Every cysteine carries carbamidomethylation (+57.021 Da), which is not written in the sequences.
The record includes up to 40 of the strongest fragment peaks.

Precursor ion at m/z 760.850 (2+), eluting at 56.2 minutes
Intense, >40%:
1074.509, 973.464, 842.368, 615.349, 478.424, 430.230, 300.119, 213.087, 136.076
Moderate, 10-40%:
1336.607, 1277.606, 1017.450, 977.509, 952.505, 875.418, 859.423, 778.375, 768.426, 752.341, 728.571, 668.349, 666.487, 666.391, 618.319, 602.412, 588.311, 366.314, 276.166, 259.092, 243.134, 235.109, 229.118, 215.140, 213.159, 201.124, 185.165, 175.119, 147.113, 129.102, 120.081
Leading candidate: SPDFTNEN[+0.9840]PLETR
How sure: fairly confident, 95%
PTMs: deamidation on N8
Elemental formula: C64H97N17O26
Theoretical neutral mass: 1519.6791 Da
Backbone bonds with an ion: 8 of 12
From protein: Sodium/potassium-transporting ATPase subunit alpha-1 (ATP1A1, P05023)
Position in protein: 228-240
Taxon: Homo sapiens
Residues whose order the peaks leave open: S1-P2, E7-N8, P9-E11
Assignments: 120.081 immonium F, 175.119 y1, 276.166 y2, 300.119 b3, 615.349 y5, 752.341 prec-NH3²⁺, 859.423 y7, 973.464 y8, 1074.509 y9, 1336.607 y11

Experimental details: This one is from Homo sapiens. Recorded for this sample: run type: fraction series; strain: HEK293; material: cells; dose: 25 µg peptide; fraction: 01. The sample was digested using trypsin. Spectra were acquired by HCD fragmentation.